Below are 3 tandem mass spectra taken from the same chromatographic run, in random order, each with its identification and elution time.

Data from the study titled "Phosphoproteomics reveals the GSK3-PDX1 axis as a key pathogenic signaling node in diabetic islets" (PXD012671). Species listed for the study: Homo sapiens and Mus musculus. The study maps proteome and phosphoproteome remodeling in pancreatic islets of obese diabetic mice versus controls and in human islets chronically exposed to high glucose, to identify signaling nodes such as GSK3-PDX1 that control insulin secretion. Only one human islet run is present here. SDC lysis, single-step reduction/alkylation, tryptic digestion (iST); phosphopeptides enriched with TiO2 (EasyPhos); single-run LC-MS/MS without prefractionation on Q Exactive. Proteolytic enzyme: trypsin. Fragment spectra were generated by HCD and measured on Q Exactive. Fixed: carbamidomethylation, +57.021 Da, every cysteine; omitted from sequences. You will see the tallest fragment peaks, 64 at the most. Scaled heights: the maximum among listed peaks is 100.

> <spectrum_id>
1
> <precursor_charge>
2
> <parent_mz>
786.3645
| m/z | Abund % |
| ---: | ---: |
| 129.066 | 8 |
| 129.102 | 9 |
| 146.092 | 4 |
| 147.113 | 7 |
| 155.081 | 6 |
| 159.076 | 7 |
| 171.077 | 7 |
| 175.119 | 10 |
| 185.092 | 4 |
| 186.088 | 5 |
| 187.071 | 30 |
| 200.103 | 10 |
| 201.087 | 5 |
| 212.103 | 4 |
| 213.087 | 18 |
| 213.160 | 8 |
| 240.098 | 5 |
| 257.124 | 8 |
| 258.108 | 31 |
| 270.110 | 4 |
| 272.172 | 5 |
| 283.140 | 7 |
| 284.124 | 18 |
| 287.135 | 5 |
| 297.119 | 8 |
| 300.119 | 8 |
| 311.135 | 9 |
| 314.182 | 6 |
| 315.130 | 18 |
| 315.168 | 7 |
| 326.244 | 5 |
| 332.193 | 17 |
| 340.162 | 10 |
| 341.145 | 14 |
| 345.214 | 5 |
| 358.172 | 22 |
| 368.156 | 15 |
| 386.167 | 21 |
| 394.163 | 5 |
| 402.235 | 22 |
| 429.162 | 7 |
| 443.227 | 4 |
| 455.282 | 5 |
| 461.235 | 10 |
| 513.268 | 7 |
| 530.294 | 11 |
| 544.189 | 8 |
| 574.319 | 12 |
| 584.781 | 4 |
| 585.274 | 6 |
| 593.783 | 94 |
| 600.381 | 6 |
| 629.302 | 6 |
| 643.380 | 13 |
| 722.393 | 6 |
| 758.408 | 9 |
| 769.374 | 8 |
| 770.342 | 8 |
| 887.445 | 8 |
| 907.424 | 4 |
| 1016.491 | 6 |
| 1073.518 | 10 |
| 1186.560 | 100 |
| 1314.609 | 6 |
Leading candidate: GEAGAP(+15.99)GEEDIQGPTK
ID confidence: 90%
Alternatives: none found
Annotated peaks:
129.066: internal AG
129.102: y1-H2O
147.113: y1
155.081: internal GP
159.076: a2
171.077: internal P(+15.99)G
185.092: internal AP(+15.99)
186.088: internal QG
187.071: b2
200.103: internal AGA
201.087: internal EA
240.098: b3-H2O
258.108: b3
283.140: internal QGP
287.135: a4
297.119: b4-H2O
300.119: internal P(+15.99)GE
315.130: b4
345.214: y3
358.172: a5
368.156: b5-H2O
386.167: b5
402.235: y4
429.162: internal P(+15.99)GEE
513.268: y5-NH3
530.294: y5
544.189: internal P(+15.99)GEED
584.781: y11-H2O(2+)
585.274: y11-NH3(2+)
593.783: y11(2+)
629.302: y12(2+)
643.380: y6
758.408: y7
887.445: y8
1016.491: y9
1073.518: y10
1186.560: y11
1314.609: y13
Recorded at 30.7 min

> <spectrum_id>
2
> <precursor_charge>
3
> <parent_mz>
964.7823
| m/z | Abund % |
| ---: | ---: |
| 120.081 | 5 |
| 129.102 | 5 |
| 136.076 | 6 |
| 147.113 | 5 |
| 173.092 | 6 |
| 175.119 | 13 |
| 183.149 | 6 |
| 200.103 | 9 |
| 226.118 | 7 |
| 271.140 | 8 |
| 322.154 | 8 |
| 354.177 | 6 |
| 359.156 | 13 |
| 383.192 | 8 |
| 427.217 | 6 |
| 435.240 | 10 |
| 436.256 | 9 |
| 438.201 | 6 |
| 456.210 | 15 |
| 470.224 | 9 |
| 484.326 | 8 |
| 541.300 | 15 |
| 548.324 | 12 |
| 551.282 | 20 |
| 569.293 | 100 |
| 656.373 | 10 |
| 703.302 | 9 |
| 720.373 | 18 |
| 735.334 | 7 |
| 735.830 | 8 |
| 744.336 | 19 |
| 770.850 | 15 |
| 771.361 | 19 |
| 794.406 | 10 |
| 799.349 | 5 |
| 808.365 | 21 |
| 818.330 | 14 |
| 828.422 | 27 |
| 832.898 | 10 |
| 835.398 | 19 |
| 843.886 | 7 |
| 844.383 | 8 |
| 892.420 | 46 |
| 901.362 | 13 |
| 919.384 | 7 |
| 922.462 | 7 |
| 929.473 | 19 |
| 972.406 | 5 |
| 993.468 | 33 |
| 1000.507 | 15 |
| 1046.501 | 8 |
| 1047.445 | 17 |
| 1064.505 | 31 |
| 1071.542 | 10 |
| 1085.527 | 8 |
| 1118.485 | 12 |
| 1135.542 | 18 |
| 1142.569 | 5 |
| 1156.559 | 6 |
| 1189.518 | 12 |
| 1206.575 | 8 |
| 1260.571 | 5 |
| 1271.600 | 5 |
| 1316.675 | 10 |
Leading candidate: VGDSPIPGAGAYADDTAGAAAATGN(+0.98)GDILM(+15.99)R
ID confidence: 98%
Alternatives: none found
Annotated peaks:
129.102: a2
136.076: immonium Y
173.092: internal TA
175.119: y1
200.103: internal AGA
226.118: internal PGA
271.140: internal AGAA
322.154: y2
354.177: internal PGAGA
359.156: b4
435.240: y3
436.256: internal PIPGA
438.201: b5-H2O
456.210: b5
484.326: y4-CH4SO
541.300: a6
548.324: y4
551.282: b6-H2O
569.293: b6
656.373: y6-CH4SO
720.373: y6
794.406: b9
828.422: y8-CH4SO
835.398: y7
892.420: y8
922.462: b11
929.473: y9-CH4SO
993.468: y9
1000.507: y10-CH4SO
1046.501: y10-H2O
1064.505: y10
1071.542: y11-CH4SO
1085.527: b12
1135.542: y11
1156.559: b13
1206.575: y12
1271.600: b14
Recorded at 84.9 min

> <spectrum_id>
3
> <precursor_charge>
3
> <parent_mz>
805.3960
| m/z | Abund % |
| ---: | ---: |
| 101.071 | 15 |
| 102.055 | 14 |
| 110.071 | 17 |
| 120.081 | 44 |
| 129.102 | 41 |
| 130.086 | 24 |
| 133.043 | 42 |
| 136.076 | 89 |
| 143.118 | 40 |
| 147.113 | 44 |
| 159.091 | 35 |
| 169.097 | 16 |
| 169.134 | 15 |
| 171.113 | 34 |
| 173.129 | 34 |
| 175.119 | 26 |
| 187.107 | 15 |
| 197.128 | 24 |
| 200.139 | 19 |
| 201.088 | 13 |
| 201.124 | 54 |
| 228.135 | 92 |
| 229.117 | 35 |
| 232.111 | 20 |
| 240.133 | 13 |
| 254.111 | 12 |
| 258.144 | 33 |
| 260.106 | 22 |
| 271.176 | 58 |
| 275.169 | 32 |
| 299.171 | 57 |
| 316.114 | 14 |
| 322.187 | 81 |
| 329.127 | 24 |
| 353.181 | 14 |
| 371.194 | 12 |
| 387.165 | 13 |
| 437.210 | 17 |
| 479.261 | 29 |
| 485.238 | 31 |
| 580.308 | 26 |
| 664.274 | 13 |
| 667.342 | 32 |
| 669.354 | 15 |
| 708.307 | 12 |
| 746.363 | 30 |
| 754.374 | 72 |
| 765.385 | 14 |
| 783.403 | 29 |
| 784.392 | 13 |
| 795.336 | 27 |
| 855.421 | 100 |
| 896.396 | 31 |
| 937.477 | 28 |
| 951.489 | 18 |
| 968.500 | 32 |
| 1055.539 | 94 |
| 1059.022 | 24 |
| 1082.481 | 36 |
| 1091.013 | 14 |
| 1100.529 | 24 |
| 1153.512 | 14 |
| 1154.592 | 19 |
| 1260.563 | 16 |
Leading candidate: GIGAPSSVNPGYCVSLTSSTGFQK
ID confidence: 99%
Alternatives: none found
Annotated peaks:
101.071: immonium Q
120.081: immonium F
129.102: y1-H2O
130.086: y1-NH3
133.043: immonium C(cam)
136.076: immonium Y
143.118: a2
147.113: y1
169.097: internal AP
171.113: b2
173.129: internal SL-CO
187.107: internal SV
200.139: a3
201.124: internal SL
228.135: b3
232.111: internal CV-CO
240.133: y4(2+)
258.144: y2-NH3
260.106: internal CV
271.176: a4
275.169: y2
299.171: b4
371.194: internal PSSV
479.261: y4
485.238: internal PSSVN
580.308: y5
664.274: internal PGYCVS
667.342: y6
669.354: b8
754.374: y7
765.385: b9-H2O
783.403: b9
855.421: y8
937.477: b11
951.489: y9-NH3
968.500: y9
1055.539: y10
1100.529: b12
1154.592: y11
1260.563: b13
Recorded at 83.9 min